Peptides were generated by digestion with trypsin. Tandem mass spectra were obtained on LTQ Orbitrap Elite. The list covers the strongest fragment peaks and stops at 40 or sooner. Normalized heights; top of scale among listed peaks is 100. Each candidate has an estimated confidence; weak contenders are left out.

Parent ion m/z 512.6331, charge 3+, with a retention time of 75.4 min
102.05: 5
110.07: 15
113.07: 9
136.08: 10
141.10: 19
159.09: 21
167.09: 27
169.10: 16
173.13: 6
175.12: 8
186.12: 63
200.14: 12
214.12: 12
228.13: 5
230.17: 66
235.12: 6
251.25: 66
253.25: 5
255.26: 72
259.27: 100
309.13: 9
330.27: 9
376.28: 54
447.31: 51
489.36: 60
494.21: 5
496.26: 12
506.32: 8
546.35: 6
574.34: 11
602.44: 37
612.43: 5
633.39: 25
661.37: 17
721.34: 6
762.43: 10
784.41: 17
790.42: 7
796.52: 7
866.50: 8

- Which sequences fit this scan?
    LSTK[TMT6plex]DEWAK[TMT6plex] 98%

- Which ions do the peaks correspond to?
  376.28: y1; 447.31: y2; 633.39: y3; 762.43: y4; 173.13: a2; 102.05: immonium E; 159.09: immonium W; 230.17: cleaved tag

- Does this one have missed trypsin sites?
  After K4; 1 in total.